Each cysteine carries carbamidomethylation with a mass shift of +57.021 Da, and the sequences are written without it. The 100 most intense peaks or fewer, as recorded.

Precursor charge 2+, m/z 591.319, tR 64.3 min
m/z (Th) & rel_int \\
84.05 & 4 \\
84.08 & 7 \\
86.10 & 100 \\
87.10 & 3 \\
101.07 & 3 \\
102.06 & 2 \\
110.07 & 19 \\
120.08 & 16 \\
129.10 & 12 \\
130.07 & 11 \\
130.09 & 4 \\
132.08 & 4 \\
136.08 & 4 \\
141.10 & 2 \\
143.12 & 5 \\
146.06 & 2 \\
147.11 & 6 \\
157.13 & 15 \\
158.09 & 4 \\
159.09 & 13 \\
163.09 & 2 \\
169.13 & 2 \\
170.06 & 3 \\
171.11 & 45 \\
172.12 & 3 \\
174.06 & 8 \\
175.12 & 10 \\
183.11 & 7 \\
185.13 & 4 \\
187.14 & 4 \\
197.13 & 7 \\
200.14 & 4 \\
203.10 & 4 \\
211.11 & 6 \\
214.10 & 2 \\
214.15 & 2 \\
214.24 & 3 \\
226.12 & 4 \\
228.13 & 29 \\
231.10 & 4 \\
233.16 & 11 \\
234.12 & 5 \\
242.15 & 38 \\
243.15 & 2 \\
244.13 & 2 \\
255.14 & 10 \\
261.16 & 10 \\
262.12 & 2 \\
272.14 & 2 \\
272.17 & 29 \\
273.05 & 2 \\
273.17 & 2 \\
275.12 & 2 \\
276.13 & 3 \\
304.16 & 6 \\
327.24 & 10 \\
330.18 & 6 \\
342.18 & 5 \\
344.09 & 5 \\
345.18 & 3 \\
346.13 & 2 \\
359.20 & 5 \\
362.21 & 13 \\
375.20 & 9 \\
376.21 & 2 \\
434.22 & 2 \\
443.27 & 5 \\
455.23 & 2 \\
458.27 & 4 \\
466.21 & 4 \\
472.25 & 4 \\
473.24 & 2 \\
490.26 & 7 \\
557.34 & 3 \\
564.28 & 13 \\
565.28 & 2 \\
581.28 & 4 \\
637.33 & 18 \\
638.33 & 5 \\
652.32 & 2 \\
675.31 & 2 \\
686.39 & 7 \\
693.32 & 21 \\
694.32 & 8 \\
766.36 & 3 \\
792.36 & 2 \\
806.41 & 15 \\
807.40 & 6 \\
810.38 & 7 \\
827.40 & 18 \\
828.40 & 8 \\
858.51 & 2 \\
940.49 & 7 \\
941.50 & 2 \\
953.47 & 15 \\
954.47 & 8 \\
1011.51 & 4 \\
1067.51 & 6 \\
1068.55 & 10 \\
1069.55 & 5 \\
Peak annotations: 147.11 -> y1 +K, 261.16 -> y2 +N, 362.21 -> y3 +T, 490.26 -> y4 +Q, 637.33 -> y5 +F, 827.40 -> y6 +W(kyn), 940.49 -> y7 +I, 1068.55 -> y9 +GA, 171.11 -> b2 +LG, 242.15 -> b3 +A, 129.10 -> y1-H2O, 130.09 -> y1-NH3, 244.13 -> y2-NH3, 345.18 -> y3-NH3, 472.25 -> y4-H2O, 473.24 -> y4-NH3, 810.38 -> y6-NH3, 143.12 -> a2, 214.15 -> a3, 157.13 -> AI-CO internal, 185.13 -> AI internal, 276.13 -> FQ internal, 304.16 -> IW(kyn) internal, 375.20 -> AIW(kyn) internal, 466.21 -> W(kyn)FQ internal, 84.05 -> imm. Q-NH3, 84.08 -> imm. K-NH3, 86.10 -> imm. L/I, 101.07 -> imm. Q, 120.08 -> imm. F, 159.09 -> imm. W, 87.10 -> imm. L/I isotope, 172.12 -> b2 isotope, 243.15 -> b3 isotope, 376.21 -> AIW(kyn) internal isotope, 638.33 -> y5 isotope, 828.40 -> y6 isotope, 941.50 -> y7 isotope, 1069.55 -> y9 isotope
Plausible peptides:
1. LGAIW(kyn)FQTNK	fairly confident, 90%
Calculated mass: 1180.6241 Da
Intensity explained: 53%
Bond coverage: 9 of 9
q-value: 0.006
Order not fixed by the main ion series: none

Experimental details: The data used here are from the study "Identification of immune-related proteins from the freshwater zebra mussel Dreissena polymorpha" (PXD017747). Sample source (organism): Dreissena polymorpha. Peptides were produced with trypsin as the protease. The mass spectrometer used for acquisition was Q Exactive HF.